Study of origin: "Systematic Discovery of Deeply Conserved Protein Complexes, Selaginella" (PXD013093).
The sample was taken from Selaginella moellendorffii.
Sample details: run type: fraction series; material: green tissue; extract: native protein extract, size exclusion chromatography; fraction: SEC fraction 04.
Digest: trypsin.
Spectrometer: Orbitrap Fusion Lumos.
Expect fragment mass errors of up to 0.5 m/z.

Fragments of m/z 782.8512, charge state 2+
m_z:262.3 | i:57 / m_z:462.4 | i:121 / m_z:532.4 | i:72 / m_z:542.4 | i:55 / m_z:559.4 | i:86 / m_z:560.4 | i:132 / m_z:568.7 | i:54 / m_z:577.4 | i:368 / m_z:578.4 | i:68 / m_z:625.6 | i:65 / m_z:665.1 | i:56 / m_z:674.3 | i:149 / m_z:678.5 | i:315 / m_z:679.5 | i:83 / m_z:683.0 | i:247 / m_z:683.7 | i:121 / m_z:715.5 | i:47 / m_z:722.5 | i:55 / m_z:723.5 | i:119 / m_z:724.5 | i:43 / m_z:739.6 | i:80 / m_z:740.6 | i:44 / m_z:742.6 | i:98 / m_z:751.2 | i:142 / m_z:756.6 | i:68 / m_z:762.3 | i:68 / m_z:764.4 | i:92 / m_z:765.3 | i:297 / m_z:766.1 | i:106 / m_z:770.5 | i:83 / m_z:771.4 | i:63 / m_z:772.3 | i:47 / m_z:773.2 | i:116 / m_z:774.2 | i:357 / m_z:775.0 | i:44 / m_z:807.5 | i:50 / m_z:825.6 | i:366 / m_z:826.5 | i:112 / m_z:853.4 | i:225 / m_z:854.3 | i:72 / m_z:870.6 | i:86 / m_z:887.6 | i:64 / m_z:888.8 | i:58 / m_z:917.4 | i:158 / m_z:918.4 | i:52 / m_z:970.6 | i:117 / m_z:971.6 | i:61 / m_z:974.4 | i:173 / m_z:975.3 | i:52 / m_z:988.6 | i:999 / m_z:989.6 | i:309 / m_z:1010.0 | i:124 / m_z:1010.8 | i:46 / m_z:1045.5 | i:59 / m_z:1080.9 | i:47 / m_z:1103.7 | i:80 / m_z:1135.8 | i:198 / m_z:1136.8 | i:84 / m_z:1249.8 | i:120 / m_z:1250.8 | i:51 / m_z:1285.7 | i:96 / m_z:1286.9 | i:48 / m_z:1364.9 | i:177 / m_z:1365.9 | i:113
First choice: SIDNFYM[Oxidation]TDSISR
Confidence in the match: 99%
PTMs: oxidation on M7
Molecular formula: C66H101N17O25S
Precursor mass error: +0.2 ppm
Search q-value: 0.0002
Peak assignments:
m_z:262.3 | i:57 | id:y2+ / m_z:462.4 | i:121 | id:y4+ / m_z:532.4 | i:72 | id:unassigned / m_z:542.4 | i:55 | id:unassigned / m_z:559.4 | i:86 | id:b5-H2O+ or y5-H2O+ / m_z:560.4 | i:132 | id:b5-NH3+ or y5-NH3+ / m_z:568.7 | i:54 | id:y9++ / m_z:577.4 | i:368 | id:y5+ or b5+ / m_z:578.4 | i:68 | id:unassigned / m_z:625.6 | i:65 | id:y10++ / m_z:665.1 | i:56 | id:unassigned / m_z:674.3 | i:149 | id:unassigned / m_z:678.5 | i:315 | id:y6+ / m_z:679.5 | i:83 | id:y6+ 13C / m_z:683.0 | i:247 | id:y11++ / m_z:683.7 | i:121 | id:unassigned / m_z:715.5 | i:47 | id:unassigned / m_z:722.5 | i:55 | id:b6-H2O+ / m_z:723.5 | i:119 | id:b6-NH3+ / m_z:724.5 | i:43 | id:b6-NH3+ 13C / m_z:739.6 | i:80 | id:y12++ / m_z:740.6 | i:44 | id:unassigned / m_z:742.6 | i:98 | id:unassigned / m_z:751.2 | i:142 | id:unassigned / m_z:756.6 | i:68 | id:unassigned / m_z:762.3 | i:68 | id:unassigned / m_z:764.4 | i:92 | id:unassigned / m_z:765.3 | i:297 | id:unassigned / m_z:766.1 | i:106 | id:unassigned / m_z:770.5 | i:83 | id:unassigned / m_z:771.4 | i:63 | id:unassigned / m_z:772.3 | i:47 | id:unassigned / m_z:773.2 | i:116 | id:unassigned / m_z:774.2 | i:357 | id:parent-H2O++ / m_z:775.0 | i:44 | id:unassigned / m_z:807.5 | i:50 | id:y7-H2O+ / m_z:825.6 | i:366 | id:y7+ / m_z:826.5 | i:112 | id:y7+ 13C / m_z:853.4 | i:225 | id:unassigned / m_z:854.3 | i:72 | id:unassigned / m_z:870.6 | i:86 | id:b7-NH3+ / m_z:887.6 | i:64 | id:b7+ / m_z:888.8 | i:58 | id:unassigned / m_z:917.4 | i:158 | id:unassigned / m_z:918.4 | i:52 | id:unassigned / m_z:970.6 | i:117 | id:b8-H2O+ or y8-H2O+ / m_z:971.6 | i:61 | id:unassigned / m_z:974.4 | i:173 | id:unassigned / m_z:975.3 | i:52 | id:unassigned / m_z:988.6 | i:999 | id:y8+ / m_z:989.6 | i:309 | id:y8+ 13C / m_z:1010.0 | i:124 | id:unassigned / m_z:1010.8 | i:46 | id:unassigned / m_z:1045.5 | i:59 | id:unassigned / m_z:1080.9 | i:47 | id:unassigned / m_z:1103.7 | i:80 | id:b9+ / m_z:1135.8 | i:198 | id:y9+ / m_z:1136.8 | i:84 | id:y9+ 13C / m_z:1249.8 | i:120 | id:y10+ / m_z:1250.8 | i:51 | id:y10+ 13C / m_z:1285.7 | i:96 | id:b11-H2O+ / m_z:1286.9 | i:48 | id:b11-H2O+ 13C / m_z:1364.9 | i:177 | id:y11+ / m_z:1365.9 | i:113 | id:y11+ 13C